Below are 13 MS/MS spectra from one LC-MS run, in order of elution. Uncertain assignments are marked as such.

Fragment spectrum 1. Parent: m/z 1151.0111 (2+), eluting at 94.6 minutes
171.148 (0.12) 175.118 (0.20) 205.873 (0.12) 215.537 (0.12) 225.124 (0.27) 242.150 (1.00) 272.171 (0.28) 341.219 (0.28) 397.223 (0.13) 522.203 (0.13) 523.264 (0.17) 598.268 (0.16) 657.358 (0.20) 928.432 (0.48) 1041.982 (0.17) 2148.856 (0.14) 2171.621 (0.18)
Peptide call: LQVVNEDDDDLDGGYQGYQR with an M+2 precursor
Match confidence: 0.45
Could also be: LQVVN(deam)EDDDDLDGGYQGYQR with an M+1 precursor - 0.45
Protein: 1,3-beta-glucan synthase (CHLRE_13g574900v5, A0A2K3CZX6) | Precursor neutral mass: 2300.008 Da (M+2 peak)
Explained peaks under the best match:
ion	m/z
y1	175.118
b2-NH3	225.124
b2	242.150
b3	341.219
y4	523.264
y8	928.432

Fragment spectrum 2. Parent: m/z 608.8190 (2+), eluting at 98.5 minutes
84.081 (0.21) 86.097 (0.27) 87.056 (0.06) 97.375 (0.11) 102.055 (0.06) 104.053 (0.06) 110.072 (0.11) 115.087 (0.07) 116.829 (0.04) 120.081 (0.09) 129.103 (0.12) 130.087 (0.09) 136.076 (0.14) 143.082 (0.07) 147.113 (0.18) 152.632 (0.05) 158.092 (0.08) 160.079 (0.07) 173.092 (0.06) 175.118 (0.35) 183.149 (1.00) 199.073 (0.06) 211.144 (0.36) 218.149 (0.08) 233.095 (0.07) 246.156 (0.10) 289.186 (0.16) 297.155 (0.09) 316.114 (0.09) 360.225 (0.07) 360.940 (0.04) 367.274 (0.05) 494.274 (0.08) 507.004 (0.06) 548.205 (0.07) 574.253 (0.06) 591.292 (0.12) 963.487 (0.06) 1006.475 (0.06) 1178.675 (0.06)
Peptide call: PIMTAEDVAAAK
Match confidence: 0.85
Could also be: none close
Monoisotopic mass: 1215.6169 Da | Precursor mass error: +5.4 ppm | Intensity explained: 61% | Protein: Cilia- and flagella-associated protein 45 (CFAP45, A8I9E8) | Precursor neutral mass: 1215.623 Da | Order taken from the database: P1-I2, M3-V8
Explained peaks:
ion	m/z
imm(K-NH3)	84.081
imm(L/I)	86.097
imm(E)	102.055
imm(M)	104.053
internal AA-CO	115.087
y1-H2O	129.103
y1-NH3	130.087
internal AA	143.082
y1	147.113
internal TA	173.092
a2	183.149
b2	211.144
y2	218.149
internal MT	233.095
y3	289.186
internal AED	316.114
y4	360.225
y10	1006.475

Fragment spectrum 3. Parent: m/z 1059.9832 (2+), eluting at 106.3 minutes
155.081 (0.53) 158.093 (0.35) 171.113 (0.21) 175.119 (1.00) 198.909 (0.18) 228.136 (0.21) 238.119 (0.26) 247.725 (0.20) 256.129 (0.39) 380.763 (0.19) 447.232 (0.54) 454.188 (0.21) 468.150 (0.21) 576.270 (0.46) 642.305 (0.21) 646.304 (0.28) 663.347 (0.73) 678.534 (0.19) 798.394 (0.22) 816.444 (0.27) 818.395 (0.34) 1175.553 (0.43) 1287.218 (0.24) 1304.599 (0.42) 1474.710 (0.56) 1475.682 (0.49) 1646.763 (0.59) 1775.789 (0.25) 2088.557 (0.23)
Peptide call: GPTSEGDGLEEEVLEEQSGR with an M+1 precursor
Match confidence: 0.99
Could also be: none close
Monoisotopic mass: 2116.9397 Da | Intensity explained: 65% | Protein: Uncharacterized protein (CHLRE_17g727550v5, A0A2K3CQR7) | Precursor neutral mass: 2117.952 Da (M+1 peak) | Order taken from the database: G1-P2, G6-D7, G8-L9, E11-V13, L14-E15, Q17-G19
Explained peaks:
ion	m/z
b2	155.081
y1-NH3	158.093
internal GL	171.113
y1	175.119
a3	228.136
b3-H2O	238.119
b3	256.129
y4	447.232
b5-H2O	454.188
y5	576.270
y7	818.395
y10	1175.553
y11	1304.599
y13	1474.710
y15	1646.763
y16	1775.789

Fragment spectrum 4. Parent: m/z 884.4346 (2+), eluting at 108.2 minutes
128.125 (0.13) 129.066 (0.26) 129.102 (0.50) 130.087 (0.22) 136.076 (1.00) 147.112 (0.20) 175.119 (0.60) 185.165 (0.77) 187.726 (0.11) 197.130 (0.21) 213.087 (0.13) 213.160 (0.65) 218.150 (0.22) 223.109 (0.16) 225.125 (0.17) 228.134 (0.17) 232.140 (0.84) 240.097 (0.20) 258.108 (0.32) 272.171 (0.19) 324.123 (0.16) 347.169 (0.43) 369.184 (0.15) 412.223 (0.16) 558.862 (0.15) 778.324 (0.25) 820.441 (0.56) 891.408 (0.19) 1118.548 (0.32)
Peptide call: VLYSADGGLLASASDDGR with an M+1 precursor
Match confidence: 0.90
Could also be: none close
Monoisotopic mass: 1765.8483 Da | Intensity explained: 55% | Protein: Uncharacterized protein (CHLRE_06g305251v5, A0A2K3DR91) | Precursor neutral mass: 1766.855 Da (M+1 peak) | Order taken from the database: V1-L2, Y3-D6, G7-L9, A11-D15
Explained peaks:
ion	m/z
imm(Y)	136.076
y1	175.119
a2	185.165
b2	213.160
internal GGL	228.134
y2	232.140
y3	347.169
y8	778.324
y9	891.408
y12	1118.548

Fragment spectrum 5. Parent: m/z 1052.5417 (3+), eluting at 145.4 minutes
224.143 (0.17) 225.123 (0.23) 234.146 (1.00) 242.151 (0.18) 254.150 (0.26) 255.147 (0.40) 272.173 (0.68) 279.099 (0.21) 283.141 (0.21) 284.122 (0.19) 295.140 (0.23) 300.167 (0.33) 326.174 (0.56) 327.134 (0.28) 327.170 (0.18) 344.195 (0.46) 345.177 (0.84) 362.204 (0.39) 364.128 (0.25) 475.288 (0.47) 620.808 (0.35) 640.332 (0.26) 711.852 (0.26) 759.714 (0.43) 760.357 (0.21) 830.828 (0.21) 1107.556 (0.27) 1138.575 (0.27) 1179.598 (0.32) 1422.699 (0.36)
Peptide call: KGNGPVEATPIDISHRDPIYDFAWLQSK with an M+1 precursor
Match confidence: 0.60
Could also be: none close
Precursor neutral mass: 3154.603 Da (M+1 peak)
Explained peaks:
ion	m/z
y2	234.146
internal LQ	242.151
internal GPV	254.150
a3	272.173
internal YD	279.099
b3-NH3	283.141
b3	300.167
internal PVE	326.174
y3-H2O	344.195
y3-NH3	345.177
y3	362.204
y4	475.288
b21^2	1138.575
b12	1179.598

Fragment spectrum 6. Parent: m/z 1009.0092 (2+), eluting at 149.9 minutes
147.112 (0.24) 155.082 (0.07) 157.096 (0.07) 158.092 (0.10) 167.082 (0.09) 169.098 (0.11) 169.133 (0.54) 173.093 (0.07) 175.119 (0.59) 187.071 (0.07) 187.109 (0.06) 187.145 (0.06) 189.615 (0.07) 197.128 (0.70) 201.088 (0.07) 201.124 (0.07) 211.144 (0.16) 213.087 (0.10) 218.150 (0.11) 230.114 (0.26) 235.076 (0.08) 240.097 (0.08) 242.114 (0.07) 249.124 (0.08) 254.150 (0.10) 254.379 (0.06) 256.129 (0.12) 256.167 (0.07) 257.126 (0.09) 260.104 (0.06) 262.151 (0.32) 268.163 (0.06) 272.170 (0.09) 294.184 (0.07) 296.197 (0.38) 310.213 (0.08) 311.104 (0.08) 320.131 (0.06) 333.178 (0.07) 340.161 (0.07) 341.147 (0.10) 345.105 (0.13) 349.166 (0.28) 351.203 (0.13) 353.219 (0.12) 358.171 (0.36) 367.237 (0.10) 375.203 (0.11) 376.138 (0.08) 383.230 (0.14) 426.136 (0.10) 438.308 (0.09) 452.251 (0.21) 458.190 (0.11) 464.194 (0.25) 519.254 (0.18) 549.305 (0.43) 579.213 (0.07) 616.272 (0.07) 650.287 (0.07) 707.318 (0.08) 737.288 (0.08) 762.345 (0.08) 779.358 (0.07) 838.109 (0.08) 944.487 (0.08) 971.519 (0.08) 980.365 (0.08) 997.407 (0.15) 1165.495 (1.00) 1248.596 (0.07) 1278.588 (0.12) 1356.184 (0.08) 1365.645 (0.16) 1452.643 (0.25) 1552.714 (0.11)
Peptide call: VGLPVVSSIPAPYSADDCAR
Match confidence: 0.99
Could also be: none close
Monoisotopic mass: 2015.9986 Da | Precursor mass error: +2.6 ppm | Intensity explained: 33% | Precursor neutral mass: 2016.004 Da | Order taken from the database: V1-G2, L3-P4, P10-A11, P12-Y13, S14-A15, C18-A19
Explained peaks:
ion	m/z
b2	157.096
y1-NH3	158.092
y1	175.119
internal PVV	296.197
internal LPV	310.213
y3	349.166
b4	367.237
internal PVVS	383.230
y4	464.194
y5	579.213
y7	737.288
y9-NH3	980.365
y9	997.407
y11	1165.495
y12	1278.588
y14	1452.643

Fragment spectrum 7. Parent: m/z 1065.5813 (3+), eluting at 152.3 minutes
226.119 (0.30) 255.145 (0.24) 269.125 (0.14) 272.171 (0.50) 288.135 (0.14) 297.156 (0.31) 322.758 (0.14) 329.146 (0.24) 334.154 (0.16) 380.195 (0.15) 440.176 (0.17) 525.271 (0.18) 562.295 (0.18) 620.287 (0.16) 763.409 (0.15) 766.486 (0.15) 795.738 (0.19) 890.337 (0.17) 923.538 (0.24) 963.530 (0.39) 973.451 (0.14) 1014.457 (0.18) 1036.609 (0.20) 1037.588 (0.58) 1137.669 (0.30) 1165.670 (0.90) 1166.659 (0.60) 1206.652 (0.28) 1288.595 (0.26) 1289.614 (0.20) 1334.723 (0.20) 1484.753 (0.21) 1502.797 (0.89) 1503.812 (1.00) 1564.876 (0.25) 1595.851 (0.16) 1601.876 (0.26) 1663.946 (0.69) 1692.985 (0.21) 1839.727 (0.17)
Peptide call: ATGLRPVVELEPSSGVVPAQGSVSIAATFTPR with an M+1 precursor
Match confidence: 0.90
Could also be: none close
Monoisotopic mass: 3192.7143 Da | Intensity explained: 51% | Protein: Uncharacterized protein (CHLRE_01g025400v5, A0A2K3E6E5) | Precursor neutral mass: 3193.722 Da (M+1 peak) | Order taken from the database: A1-E9, P12-V16, P18-A19, G21-V23, S24-I25, A26-T30, P31-R32
Explained peaks:
ion	m/z
y2-NH3	255.145
y2	272.171
internal PAQ	297.156
internal PSSG	329.146
y7	763.409
b9	923.538
y9	963.530
b10	1036.609
a11	1137.669
b11	1165.670
y12	1206.652
y13	1334.723
y15	1502.797
y15 isotope	1503.812
y16	1601.876

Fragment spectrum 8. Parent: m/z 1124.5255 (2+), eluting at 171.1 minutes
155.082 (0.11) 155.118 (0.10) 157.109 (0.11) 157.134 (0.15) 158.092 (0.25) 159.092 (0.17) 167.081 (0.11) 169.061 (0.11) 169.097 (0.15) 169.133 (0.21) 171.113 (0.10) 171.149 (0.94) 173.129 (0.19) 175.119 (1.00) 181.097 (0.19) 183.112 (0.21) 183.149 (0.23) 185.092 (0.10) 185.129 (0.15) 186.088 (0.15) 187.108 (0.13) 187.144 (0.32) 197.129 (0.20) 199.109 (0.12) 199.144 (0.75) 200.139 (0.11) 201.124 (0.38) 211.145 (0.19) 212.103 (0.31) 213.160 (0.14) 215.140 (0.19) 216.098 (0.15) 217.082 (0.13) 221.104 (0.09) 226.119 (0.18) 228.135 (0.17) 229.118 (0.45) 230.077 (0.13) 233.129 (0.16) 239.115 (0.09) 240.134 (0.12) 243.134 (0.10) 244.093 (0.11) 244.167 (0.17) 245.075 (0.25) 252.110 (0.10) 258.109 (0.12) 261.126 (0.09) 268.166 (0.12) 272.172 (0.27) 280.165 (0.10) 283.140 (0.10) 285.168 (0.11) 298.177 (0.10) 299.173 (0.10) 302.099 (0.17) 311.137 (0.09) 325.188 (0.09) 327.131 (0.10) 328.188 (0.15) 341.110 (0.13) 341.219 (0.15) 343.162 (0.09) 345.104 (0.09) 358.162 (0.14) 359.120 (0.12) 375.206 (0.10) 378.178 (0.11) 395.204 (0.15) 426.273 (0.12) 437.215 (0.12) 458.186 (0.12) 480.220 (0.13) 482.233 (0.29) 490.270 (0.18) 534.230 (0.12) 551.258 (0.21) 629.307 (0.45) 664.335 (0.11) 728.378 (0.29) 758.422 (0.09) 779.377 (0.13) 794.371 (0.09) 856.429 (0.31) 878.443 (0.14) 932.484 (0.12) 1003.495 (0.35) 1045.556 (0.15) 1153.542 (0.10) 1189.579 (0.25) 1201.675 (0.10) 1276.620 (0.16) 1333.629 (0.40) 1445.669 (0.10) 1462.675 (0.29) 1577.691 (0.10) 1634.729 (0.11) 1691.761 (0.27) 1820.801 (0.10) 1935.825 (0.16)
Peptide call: VVLDEGGDEGSWFQVFSGYR with an M+1 precursor
Match confidence: 0.99
Could also be: none close
Monoisotopic mass: 2246.0280 Da | Intensity explained: 43% | Protein: MIR domain-containing protein (CHLRE_16g665450v5, A0A2K3CTW4) | Precursor neutral mass: 2247.036 Da (M+1 peak) | Order taken from the database: G18-Y19
Explained peaks:
ion	m/z
y1-H2O	157.109
y1-NH3	158.092
imm(W)	159.092
a2	171.149
y1	175.119
b2	199.144
internal GGD	230.077
internal EGG	244.093
internal DEG	302.099
internal VLD	328.188
internal LDE	358.162
internal DEGG	359.120
internal FQV	375.206
y3-NH3	378.178
y3	395.204
y4	482.233
y5	629.307
y6	728.378
y7	856.429
y8	1003.495
y9	1189.579
y10	1276.620
y11	1333.629
y12-NH3	1445.669
y12	1462.675
y13	1577.691
y14	1634.729
y15	1691.761
y16	1820.801
y17	1935.825

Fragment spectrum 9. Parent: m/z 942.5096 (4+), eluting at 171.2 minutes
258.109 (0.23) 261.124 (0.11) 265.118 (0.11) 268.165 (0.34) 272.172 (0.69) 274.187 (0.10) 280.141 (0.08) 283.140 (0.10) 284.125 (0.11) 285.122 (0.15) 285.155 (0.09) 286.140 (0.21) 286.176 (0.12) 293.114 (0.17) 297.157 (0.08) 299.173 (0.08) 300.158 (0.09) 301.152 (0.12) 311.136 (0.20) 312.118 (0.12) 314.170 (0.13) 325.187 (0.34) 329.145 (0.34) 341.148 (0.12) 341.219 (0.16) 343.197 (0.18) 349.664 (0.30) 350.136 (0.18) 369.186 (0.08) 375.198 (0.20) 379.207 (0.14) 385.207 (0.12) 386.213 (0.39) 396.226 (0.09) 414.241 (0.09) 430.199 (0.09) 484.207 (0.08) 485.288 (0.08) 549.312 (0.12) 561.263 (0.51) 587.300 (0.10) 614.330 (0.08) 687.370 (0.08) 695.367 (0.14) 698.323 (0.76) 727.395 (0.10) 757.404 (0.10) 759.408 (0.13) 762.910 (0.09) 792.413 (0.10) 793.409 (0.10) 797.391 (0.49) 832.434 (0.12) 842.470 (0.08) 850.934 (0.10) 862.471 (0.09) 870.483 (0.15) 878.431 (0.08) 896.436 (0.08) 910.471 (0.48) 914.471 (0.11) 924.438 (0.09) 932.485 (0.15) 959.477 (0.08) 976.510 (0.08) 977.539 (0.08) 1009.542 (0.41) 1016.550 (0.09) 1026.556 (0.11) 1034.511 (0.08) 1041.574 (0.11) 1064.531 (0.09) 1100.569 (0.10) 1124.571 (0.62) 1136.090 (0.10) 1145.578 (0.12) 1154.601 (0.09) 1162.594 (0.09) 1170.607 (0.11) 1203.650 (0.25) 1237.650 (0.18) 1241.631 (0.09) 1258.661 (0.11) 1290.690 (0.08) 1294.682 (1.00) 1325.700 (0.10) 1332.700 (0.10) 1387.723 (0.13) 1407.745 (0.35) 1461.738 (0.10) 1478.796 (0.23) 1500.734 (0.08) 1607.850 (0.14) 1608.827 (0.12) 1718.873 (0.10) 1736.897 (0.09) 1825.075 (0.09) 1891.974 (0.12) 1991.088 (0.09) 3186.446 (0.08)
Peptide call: LTQAEYEGLIAGHIAHAVGVQEALGIDVLVHGEAER with an M+1 precursor
Match confidence: 0.60
Could also be: LTQAEYEGLIAGHIAHAVGVQ(deam)EALGIDVLVHGEAER - 0.25
Precursor neutral mass: 3766.009 Da (M+1 peak)
Explained peaks under the best match:
ion	m/z
internal QE	258.109
internal EY-CO	265.118
internal AHA	280.141
internal TQA-H2O	283.140
internal GVQ	285.155
internal GID	286.140
internal EY	293.114
internal EGL	300.158
internal TQA	301.152
internal QAE-H2O	311.136
internal EAL	314.170
b3-H2O	325.187
internal QAE	329.145
y6-NH3^2	341.148
b3	343.197
y6^2	349.664
internal YEG	350.136
y3	375.198
internal IAGH	379.207
internal GIDV	385.207
b4-H2O	396.226
b4	414.241
y5	561.263
y13-H2O^2	695.367
y6	698.323
y22^3	757.404
y7	797.391
y8	910.471
y9	1009.542
b10-H2O	1100.569
y10	1124.571
b22-NH3^2	1136.090
y11	1237.650
y12	1294.682
y13	1407.745
y14	1478.796
y15	1607.850
y16-NH3	1718.873
y18	1891.974

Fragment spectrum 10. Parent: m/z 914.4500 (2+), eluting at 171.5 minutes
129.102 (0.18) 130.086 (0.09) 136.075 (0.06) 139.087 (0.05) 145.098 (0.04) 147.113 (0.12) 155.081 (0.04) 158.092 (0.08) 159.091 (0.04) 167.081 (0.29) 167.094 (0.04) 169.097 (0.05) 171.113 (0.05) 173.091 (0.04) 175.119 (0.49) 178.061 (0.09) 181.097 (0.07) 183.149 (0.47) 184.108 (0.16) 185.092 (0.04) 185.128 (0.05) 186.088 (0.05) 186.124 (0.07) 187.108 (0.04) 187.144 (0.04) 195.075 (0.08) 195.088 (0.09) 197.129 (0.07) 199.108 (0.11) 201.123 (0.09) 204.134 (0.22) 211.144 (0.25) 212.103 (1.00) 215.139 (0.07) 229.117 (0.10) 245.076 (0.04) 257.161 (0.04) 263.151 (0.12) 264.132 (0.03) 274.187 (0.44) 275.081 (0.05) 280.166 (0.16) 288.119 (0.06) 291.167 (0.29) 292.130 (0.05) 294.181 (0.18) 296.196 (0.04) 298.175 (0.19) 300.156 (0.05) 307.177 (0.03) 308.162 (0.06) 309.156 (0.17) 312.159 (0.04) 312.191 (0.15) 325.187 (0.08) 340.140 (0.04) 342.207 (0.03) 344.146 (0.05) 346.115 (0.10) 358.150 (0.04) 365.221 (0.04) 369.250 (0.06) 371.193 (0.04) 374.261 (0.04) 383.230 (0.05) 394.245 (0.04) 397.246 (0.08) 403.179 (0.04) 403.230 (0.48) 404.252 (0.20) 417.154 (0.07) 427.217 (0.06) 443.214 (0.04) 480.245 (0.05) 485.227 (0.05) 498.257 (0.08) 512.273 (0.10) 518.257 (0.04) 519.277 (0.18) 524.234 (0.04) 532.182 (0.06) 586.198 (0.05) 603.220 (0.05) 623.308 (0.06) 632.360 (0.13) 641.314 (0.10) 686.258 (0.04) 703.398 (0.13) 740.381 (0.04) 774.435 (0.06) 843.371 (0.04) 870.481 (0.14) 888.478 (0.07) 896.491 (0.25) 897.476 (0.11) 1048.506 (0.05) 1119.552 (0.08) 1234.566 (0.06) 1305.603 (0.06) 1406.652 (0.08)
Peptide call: PNPLTADAC(cam)NAALDLSGK
Match confidence: 0.99
Could also be: none close
Monoisotopic mass: 1826.8833 Da | Precursor mass error: +1.2 ppm | Intensity explained: 40% | Precursor neutral mass: 1826.885 Da | Order taken from the database: P1-N2
Explained peaks:
ion	m/z
y1-H2O	129.102
y1-NH3	130.086
y1	147.113
a2	184.108
y2-H2O	186.124
y2-NH3	187.108
b2-NH3	195.075
y2	204.134
b2	212.103
internal TAD	288.119
y3	291.167
b3-NH3	292.130
internal PLT-H2O	294.181
internal ALD	300.156
b3	309.156
internal PLT	312.191
internal NPL	325.187
internal AALD	371.193
internal PLTA	383.230
y4	404.252
internal AC(cam)NA	417.154
internal PLTAD	498.257
y5	519.277
y6	632.360
y7	703.398
y8	774.435
y9	888.478
y10	1048.506
y11	1119.552
y12	1234.566
y13	1305.603
y14	1406.652

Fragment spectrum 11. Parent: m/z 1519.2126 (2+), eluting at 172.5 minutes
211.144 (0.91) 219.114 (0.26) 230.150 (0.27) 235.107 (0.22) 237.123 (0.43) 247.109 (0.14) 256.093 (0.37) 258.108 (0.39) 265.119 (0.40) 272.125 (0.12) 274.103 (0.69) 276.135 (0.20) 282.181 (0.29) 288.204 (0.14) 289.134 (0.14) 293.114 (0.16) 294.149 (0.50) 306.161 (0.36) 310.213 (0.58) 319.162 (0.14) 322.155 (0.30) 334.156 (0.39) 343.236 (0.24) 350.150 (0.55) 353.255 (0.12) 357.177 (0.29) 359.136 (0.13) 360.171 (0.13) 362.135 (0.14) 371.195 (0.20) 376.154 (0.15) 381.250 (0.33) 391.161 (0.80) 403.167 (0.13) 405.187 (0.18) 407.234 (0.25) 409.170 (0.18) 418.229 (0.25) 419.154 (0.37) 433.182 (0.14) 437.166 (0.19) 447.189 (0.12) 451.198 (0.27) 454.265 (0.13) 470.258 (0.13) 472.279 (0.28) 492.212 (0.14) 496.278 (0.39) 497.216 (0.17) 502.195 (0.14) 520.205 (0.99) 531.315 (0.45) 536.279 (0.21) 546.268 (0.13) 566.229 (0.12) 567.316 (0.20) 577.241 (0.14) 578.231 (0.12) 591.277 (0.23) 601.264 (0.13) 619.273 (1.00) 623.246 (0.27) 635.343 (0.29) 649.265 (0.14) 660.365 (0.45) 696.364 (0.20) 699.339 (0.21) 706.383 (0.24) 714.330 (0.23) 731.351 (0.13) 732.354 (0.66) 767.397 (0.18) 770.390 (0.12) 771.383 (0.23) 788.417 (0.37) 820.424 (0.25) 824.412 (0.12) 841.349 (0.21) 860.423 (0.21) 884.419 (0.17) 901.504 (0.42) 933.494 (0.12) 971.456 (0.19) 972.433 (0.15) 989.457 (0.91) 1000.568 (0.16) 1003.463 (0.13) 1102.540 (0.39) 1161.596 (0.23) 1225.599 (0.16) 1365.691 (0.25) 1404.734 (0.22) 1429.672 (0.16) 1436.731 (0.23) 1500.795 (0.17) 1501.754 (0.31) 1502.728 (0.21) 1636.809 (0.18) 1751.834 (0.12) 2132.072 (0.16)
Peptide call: GDTYWFAPIVADAEAGFGGNLNAYELM(ox)K with an M+1 precursor
Match confidence: 0.90
Could also be: none close
Monoisotopic mass: 3035.4011 Da | Intensity explained: 22% | Precursor neutral mass: 3036.411 Da (M+1 peak) | Order taken from the database: G1-T3, F6-A7, P8-A15, G16-F17, G18-L21, M27-K28
Explained peaks:
ion	m/z
y2-CH4SO	230.150
b3-H2O	256.093
b3	274.103
y2	294.149
y3-CH4SO	343.236
y3	407.234
a4	409.170
b4-H2O	419.154
b4	437.166
y4-CH4SO	472.279
y4	536.279
b5	623.246
y5-CH4SO	635.343
y5	699.339
y6	770.390
y7-CH4SO	820.424
b7	841.349
y7	884.419
y11-CH4SO	1161.596
y11	1225.599
y13	1429.672
y16-CH4SO	1636.809
y17-CH4SO	1751.834
y21-CH4SO	2132.072

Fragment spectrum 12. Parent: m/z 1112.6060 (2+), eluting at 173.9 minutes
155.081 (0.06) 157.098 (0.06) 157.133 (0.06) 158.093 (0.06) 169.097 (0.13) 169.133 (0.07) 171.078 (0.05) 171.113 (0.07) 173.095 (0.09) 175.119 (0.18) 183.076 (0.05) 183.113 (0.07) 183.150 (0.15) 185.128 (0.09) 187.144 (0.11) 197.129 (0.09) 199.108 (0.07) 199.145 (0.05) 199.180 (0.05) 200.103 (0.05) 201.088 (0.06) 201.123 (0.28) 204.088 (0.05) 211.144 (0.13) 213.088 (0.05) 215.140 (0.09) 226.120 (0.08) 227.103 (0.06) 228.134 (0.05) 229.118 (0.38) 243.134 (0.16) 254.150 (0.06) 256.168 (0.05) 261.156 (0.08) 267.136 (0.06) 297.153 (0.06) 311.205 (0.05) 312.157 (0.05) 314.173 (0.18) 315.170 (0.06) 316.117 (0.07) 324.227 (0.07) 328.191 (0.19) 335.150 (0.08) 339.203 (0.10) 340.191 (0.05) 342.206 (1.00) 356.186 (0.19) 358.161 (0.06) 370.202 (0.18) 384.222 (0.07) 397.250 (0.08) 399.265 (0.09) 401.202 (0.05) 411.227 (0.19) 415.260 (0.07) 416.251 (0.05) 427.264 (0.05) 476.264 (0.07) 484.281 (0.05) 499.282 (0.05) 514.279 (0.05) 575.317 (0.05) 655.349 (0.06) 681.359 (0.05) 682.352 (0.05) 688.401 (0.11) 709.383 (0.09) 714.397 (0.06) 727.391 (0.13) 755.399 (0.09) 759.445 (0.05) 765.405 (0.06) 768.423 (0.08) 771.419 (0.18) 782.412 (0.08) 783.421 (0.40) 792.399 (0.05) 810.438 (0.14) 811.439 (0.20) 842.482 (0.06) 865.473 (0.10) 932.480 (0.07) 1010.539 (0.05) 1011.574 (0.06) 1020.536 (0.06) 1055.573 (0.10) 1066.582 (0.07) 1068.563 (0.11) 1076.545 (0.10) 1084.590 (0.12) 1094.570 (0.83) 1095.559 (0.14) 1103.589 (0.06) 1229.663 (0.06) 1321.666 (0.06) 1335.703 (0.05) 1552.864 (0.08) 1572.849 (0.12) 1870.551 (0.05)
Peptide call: DLLEAEPIIAQAEAALNSLNK with an M+1 precursor
Match confidence: 0.65
Could also be: none close
Precursor neutral mass: 2223.197 Da (M+1 peak)
Explained peaks:
ion	m/z
a2	201.123
b2	229.118
internal AAL	256.168
y2	261.156
internal LEA	314.173
internal LNS	315.170
internal PII	324.227
b3	342.206
internal AEPI	411.227
y5	575.317
y6	688.401
y7	759.445
y15-NH3^2	768.423
y18-H2O^2	932.480
precursor-NH3^2	1103.589
y12	1229.663
y15	1552.864

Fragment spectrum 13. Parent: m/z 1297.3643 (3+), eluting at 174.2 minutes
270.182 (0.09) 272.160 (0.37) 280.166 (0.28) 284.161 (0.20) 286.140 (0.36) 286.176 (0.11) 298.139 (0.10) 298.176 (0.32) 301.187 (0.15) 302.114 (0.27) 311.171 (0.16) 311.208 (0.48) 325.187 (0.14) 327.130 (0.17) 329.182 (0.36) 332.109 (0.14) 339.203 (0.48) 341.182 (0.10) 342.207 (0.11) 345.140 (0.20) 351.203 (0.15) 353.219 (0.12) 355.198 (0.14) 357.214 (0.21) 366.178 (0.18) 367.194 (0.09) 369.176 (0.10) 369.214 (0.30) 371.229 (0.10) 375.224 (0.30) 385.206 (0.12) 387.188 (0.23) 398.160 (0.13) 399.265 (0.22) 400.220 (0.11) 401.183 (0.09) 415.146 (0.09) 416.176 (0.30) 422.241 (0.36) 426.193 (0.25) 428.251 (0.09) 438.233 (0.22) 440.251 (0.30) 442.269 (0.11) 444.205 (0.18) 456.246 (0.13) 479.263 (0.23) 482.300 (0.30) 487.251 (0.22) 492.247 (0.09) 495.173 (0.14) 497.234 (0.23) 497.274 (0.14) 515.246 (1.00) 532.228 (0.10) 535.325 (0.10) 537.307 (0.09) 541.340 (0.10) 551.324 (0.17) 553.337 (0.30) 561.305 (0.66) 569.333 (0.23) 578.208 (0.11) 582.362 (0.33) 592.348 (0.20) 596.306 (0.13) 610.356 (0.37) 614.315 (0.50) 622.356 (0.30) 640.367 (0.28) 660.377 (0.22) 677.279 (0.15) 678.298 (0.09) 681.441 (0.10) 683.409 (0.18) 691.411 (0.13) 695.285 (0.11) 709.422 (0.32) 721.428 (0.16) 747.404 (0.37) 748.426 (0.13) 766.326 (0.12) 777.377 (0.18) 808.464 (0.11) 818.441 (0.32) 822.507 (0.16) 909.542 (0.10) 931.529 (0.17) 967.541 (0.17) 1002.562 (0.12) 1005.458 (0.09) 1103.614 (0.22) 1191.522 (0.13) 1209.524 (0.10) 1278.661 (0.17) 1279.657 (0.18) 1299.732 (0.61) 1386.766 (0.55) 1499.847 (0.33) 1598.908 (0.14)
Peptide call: DAVTGAVYTDDTVASTLPAGLTGLVLSPVTALASVWDLK with an M+2 precursor
Match confidence: 0.99
Could also be: none close
Monoisotopic mass: 3887.0456 Da | Intensity explained: 55% | Precursor neutral mass: 3889.071 Da (M+2 peak) | Order taken from the database: D1-V3, T9-T12, V13-L24, P28-V29, D37-K39
Explained peaks:
ion	m/z
internal GLV	270.182
internal AVT	272.160
internal LSP-H2O	280.166
internal SPV	284.161
b3	286.140
internal TAL	286.176
internal LSP	298.176
internal AVTG	329.182
internal TDD	332.109
internal LPAG	339.203
y3-H2O	357.214
b4-H2O	369.176
internal PVTA	369.214
internal TGLV	371.229
y3	375.224
internal SPVT	385.206
b4	387.188
internal VWD	401.183
internal PAGLT	440.251
b5	444.205
internal PVTAL	482.300
a6	487.251
internal YTDD	495.173
b6-H2O	497.234
internal PAGLTG	497.274
b6	515.246
internal PVTALA	553.337
y4	561.305
b7-H2O	596.306
b7	614.315
y5	660.377
y6	747.404
b8	777.377
y7	818.441
y8	931.529
y9	1002.562
y10	1103.614
b12-H2O	1191.522
b12	1209.524
y12	1299.732
y13	1386.766
y14	1499.847
y15	1598.908

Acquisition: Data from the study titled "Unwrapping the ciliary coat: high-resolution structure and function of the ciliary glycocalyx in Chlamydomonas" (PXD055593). In terms of species, the sample is from Chlamydomonas reinhardtii. The study characterises the ciliary glycocalyx of Chlamydomonas reinhardtii, whose main component is the mucin-like glycoprotein FMG1B, using cryo-EM, cryo-ET and proteomics, and compares wild type with fmg1b and fmg1a-fmg1b mutants. The runs deposited here are in-source CID LC-MS/MS analyses of isolated cilia from the wild-type strain, used to identify N-glycosites of FMG1B. Conditions of this sample: strain: M32; genotype: wild type; material: isolated cilia. Proteins were cut into peptides with trypsin. Measured on Q Exactive HF (HCD).